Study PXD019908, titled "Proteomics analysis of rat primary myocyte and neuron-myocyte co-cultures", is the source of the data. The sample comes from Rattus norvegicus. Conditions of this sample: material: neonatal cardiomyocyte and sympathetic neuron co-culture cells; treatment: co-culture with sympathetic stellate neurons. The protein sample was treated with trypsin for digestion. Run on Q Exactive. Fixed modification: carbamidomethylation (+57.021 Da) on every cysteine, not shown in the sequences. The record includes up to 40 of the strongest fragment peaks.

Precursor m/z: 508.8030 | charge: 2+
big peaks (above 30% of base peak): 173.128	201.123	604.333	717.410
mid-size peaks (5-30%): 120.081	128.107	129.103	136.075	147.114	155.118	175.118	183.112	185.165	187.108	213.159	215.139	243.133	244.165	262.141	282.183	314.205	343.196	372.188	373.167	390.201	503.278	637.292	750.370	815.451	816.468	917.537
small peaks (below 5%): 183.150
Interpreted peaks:
y1-H2O 129.103
y1 147.114
a2 173.128
b2-H2O 183.112
internal-VL-CO 185.165
b2 201.123
internal-VL 213.159
internal-LT 215.139
y2 262.141
b3-H2O 282.183
internal-TLQ 343.196
y3-H2O 372.188
y3-NH3 373.167
y3 390.201
y4 503.278
y5 604.333
y6 717.410
y7 816.468
y8 917.537
Likeliest peptide: VTVLTLQDK
Conf.: very strong, 99%
Matched intensity: 75%
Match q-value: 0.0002
Species: Rattus norvegicus
Measured neutral mass: 1015.591 Da